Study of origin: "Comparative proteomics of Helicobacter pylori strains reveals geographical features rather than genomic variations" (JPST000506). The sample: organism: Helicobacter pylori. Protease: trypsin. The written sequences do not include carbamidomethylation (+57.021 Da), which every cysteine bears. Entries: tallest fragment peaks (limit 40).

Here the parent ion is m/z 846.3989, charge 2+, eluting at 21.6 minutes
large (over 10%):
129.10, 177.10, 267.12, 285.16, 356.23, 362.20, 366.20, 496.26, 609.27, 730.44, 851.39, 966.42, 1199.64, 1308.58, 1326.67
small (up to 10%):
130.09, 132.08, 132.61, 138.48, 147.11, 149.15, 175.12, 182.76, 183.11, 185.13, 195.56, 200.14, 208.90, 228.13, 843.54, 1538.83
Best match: AGVGVDNIDLESCSQK, 0.99
Elemental formula: C68H114N20O28S; Precursor mass error: +0.0 ppm; Intensity explained: 36%; Bond coverage: 8 of 15; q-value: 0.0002; Neutral mass: 1690.783 Da; Residues the ladder does not order: A1-V3, D6-I8, L10-E11, S12-C13, S14-Q15
What each peak is: 129.10: y1-H2O, 130.09: y1-NH3, 147.11: y1, 200.14: a3, 228.13: b3, 285.16: b4, 362.20: y3, 609.27: y5, 851.39: y7, 966.42: y8, 1308.58: y11